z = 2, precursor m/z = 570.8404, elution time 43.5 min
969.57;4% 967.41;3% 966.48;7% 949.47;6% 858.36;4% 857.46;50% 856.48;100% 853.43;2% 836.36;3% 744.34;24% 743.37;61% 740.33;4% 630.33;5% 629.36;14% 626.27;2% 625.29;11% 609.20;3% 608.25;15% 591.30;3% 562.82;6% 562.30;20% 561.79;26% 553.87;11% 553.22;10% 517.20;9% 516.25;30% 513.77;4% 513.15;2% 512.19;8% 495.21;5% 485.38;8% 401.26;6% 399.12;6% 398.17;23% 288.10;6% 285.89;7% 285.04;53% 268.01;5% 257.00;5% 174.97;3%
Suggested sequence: PDSVIVKNIR
Reliability: 50%
Observed mass: 1139.666 Da
Fragment matches: 561.79 [prec-H2O++], 629.36 [y5+], 512.19 [b5+], 966.48 [b9+], 399.12 [b4+], 949.47 [b9-NH3+], 288.10 [y2+], 630.33 [y5+ M+1], 495.21 [b5-NH3+], 174.97 [y1+], 967.41 [b9+ M+1], 836.36 [b8-NH3+], 513.15 [b5+ M+1], 853.43 [b8+]

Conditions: The specimen is from Homo sapiens. The study asks which serum proteins travel with IgA1 in circulating immune complexes in IgA nephropathy. Serum IgA1 from patients and healthy controls was purified and separated by size exclusion chromatography into three molecular forms: immune complexes, polymeric IgA1 and monomeric IgA1. Each form was proteolytically digested and its proteome profiled by LC-MS. Digestion was done with trypsin. The spectra were recorded on LTQ Orbitrap Velos. The fragment scans are low resolution (about ±0.5 m/z).